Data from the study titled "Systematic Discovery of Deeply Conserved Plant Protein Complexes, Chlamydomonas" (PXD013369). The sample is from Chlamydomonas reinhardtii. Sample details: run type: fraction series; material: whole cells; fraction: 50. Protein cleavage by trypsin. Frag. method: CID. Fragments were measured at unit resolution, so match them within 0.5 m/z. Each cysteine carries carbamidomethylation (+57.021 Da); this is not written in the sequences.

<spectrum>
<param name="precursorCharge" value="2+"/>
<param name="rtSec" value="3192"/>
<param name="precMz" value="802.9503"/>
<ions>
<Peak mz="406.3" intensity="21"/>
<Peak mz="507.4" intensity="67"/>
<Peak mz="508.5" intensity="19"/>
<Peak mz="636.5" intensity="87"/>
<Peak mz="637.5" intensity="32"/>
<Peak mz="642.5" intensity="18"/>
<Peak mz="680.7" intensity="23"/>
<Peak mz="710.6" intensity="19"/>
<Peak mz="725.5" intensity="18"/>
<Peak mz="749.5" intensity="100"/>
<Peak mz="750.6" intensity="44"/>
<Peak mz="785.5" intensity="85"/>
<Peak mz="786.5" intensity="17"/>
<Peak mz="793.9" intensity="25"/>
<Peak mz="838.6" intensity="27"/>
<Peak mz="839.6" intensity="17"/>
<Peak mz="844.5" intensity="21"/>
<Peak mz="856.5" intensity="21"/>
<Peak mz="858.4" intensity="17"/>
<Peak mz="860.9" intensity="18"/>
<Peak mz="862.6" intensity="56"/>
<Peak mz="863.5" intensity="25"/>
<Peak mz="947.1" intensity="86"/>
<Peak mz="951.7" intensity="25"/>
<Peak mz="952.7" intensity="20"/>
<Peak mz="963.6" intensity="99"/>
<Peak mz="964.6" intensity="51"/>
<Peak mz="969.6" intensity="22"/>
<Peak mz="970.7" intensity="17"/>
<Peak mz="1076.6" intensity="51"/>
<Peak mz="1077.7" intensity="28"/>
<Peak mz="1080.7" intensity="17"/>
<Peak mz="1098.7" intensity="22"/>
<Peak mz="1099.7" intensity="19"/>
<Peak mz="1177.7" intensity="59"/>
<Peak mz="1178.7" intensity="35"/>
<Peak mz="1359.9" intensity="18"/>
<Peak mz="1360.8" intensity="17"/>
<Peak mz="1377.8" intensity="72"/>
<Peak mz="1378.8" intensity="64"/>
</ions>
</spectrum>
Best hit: VQSLTLTLLETCVK
Confidence in the match: 0.99
Chemical formula: C70H125N17O23S
Backbone bonds with an ion: 9 of 13
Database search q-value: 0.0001
Measured neutral mass: 1603.886 Da
Fragment matches: 406.3 = y3, 507.4 = y4, 636.5 = y5, 749.5 = y6, 862.6 = y7, 963.6 = y8, 1076.6 = y9, 1177.7 = y10, 1377.8 = y12, 642.5 = b6, 856.5 = b8, 969.6 = b9, 1098.7 = b10, 844.5 = y7-H2O, 725.5 = b7-H2O, 838.6 = b8-H2O, 951.7 = b9-H2O, 1080.7 = b10-H2O, 1359.9 = b12 or y12-H2O, 793.9 = precursor-H2O^2, 508.5 = y4 isotope, 637.5 = y5 isotope, 750.6 = y6 isotope, 863.5 = y7 isotope, 964.6 = y8 isotope, 970.7 = b9 isotope, 1077.7 = y9 isotope, 1099.7 = b10 isotope, 1178.7 = y10 isotope, 1378.8 = y12 isotope